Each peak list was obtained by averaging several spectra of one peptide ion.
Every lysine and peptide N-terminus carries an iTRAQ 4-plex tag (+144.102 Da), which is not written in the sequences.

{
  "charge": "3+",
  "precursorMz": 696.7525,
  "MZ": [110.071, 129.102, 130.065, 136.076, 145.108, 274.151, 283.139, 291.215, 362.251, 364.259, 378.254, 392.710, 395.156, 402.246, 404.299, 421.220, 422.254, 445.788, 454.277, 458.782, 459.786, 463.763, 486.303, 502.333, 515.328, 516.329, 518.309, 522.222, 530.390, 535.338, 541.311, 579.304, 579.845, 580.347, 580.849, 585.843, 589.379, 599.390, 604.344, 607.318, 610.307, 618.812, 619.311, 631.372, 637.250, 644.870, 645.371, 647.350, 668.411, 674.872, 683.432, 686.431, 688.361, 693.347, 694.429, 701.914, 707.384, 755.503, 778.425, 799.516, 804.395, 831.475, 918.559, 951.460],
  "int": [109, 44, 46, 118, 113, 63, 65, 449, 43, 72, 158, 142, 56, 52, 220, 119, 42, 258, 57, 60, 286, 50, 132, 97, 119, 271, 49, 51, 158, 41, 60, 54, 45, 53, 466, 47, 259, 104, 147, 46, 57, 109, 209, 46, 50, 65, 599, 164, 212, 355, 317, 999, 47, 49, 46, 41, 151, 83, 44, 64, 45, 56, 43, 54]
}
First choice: LKPQYLEELPGQLK
Assignment confidence: firm
PTMs: only the fixed ones | Molecular formula: C89[13C]9H162N21[15N]3O25 | Calculated mass: 2087.2356 Da | Share of listed intensity explained: 52% | Cleavages seen: 10 of 13 | Order not fixed by the main ion series: L1-K2, P3-Q4, G11-Q12
What each peak is: Y immonium (136.076); intact tag (145.108); PGQ internal (283.139); y1 (291.215); b4++ (378.254); y2 (404.299); b5++ (459.786); y3-NH3 (515.328); b6++ (516.329); b2 (530.390); b7++ (580.849); y9++ (585.843); y4 (589.379); b8++ (645.371); y5 (686.431); b9++ (701.914); b4 (755.503); y6 (799.516); b5 (918.559)

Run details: Species of origin: Plasmodium falciparum. Precursor fragmentation: HCD.